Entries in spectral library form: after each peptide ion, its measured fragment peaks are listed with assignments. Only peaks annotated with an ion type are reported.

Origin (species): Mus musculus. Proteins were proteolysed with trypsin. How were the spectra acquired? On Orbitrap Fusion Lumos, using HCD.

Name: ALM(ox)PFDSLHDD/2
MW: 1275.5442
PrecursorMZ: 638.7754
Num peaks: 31
157.133 23 a2
185.127 28 b2
245.094 3 internal M(ox)P
245.127 3 internal PF
251.148 3 internal LH
253.092 7 internal HD
261.125 3 internal LM(ox)
268.164 14 b3-64
314.151 4 b3-18
332.162 22 b3
338.181 3 internal SLH
360.154 9 internal PFD
386.129 48 y3
447.185 9 internal PFDS
453.206 5 internal DSLH
473.199 8 y8(2+)
499.212 5 y4
514.717 15 y9-64(2+)
546.716 8 y9(2+)
560.269 6 internal PFDSL
568.233 5 y5-18
586.244 14 y5
606.777 5 parent-64(2+)
697.326 21 internal PFDSLH
701.270 18 y6
827.425 4 b8-64
848.337 12 y7
927.379 7 y8-18
945.389 100 y8
1028.425 5 y9-64
1092.423 5 y9
P(correct): 99%

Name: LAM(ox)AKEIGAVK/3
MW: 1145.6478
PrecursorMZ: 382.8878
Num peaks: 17
129.101 100 y1-18
130.085 64 y1-17
147.112 74 y1
157.132 33 a2
185.127 18 b2
244.165 26 y5(2+)
246.180 41 y2
290.114 13 internal AM(ox)A
317.217 24 y3
341.216 14 internal IGAV
371.190 16 internal EIGA
374.237 63 y4
487.321 45 y5
598.352 31 y6-18
616.363 40 y6
744.462 25 y7
815.494 41 y8
P(correct): 99%